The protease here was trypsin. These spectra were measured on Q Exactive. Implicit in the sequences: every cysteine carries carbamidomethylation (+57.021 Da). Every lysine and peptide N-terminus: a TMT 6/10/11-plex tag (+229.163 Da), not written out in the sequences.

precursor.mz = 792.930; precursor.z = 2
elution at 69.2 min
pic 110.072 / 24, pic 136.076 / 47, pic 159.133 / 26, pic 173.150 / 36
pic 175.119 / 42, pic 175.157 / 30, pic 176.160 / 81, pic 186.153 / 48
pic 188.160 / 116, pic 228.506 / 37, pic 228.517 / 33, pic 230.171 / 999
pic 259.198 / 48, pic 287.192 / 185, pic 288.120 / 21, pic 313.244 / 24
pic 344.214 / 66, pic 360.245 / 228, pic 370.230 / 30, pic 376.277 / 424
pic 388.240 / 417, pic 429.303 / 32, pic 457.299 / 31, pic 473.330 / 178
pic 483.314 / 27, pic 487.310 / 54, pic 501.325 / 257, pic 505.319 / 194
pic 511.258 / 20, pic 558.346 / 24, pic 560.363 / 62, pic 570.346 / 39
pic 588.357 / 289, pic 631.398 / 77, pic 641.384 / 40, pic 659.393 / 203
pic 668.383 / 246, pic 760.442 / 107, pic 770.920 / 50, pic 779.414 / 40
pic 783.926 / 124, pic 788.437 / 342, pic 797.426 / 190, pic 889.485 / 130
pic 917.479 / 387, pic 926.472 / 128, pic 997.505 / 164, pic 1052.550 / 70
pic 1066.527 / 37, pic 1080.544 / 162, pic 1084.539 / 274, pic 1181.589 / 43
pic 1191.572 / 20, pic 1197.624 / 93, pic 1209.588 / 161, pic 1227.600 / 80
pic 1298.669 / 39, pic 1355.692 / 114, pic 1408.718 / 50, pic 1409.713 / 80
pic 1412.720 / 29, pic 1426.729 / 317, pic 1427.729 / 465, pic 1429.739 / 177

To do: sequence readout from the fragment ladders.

Precursor m/z 792.930 at 2+ works out to 1583.845 Da neutral mass.

y series, reading in from the C-terminus, initial value water plus a proton (19.018):
y1 376.277: +357.259 = K(+229.16)
y2 505.319: +129.042 = E
y3 668.383: +163.064 = Y
y4 797.426: +129.043 = E
y5 926.472: +129.046 = E
y6 997.505: +71.033 = A
y7 1084.539: +87.034 = S
y8 1197.624: +113.085 = L/I
y9 1298.669: +101.045 = T
Delta mass, final y ion to intact peptide (MH+): 286.18 = G with the terminal +229.16

b ions in order from the N-terminus, measured from a proton (1.007):
b1 287.192: +286.185 = G with the terminal +229.16
b2 388.240: +101.048 = T
b3 501.325: +113.085 = L/I
b4 588.357: +87.032 = S
b5 659.393: +71.036 = A
b6 788.437: +129.044 = E
b7 917.479: +129.042 = E
b8 1080.544: +163.065 = Y
b9 1209.588: +129.044 = E
Gap from the last b ion to MH+ - H2O: 357.25 = K(+229.16)

The matched peptide is GTISAEEYEK, calculated mass 1583.845 Da. The ladders do not distinguish L from I.

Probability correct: 99%
Peaks accounted for:
* 230.171 = whole tag
* 376.277 = y1
* 388.240 = b2
* 917.479 = b7
* 788.437 = b6
* 588.357 = b4
* 1084.539 = y7
* 501.325 = b3
* 668.383 = y3
* 360.245 = a2
* 659.393 = b5
* 505.319 = y2
* 797.426 = y4
* 287.192 = b1
* 473.330 = a3
* 997.505 = y6
* 1080.544 = b8
* 1209.588 = b9
* 889.485 = a7
* 926.472 = y5
* 783.926 = parent-H2O^2
* 760.442 = a6
* 1197.624 = y8
* 631.398 = a5
* 1052.550 = a8
* 560.363 = a4
* 487.310 = y2-H2O
* 259.198 = a1
* 136.076 = imm(Y)
* 1181.589 = a9
* 779.414 = y4-H2O
* 641.384 = b5-H2O
* 570.346 = b4-H2O
* 1298.669 = y9
* 1066.527 = y7-H2O
* 370.230 = b2-H2O
* 483.314 = b3-H2O
* 288.120 = SAE internal
* 1191.572 = b9-H2O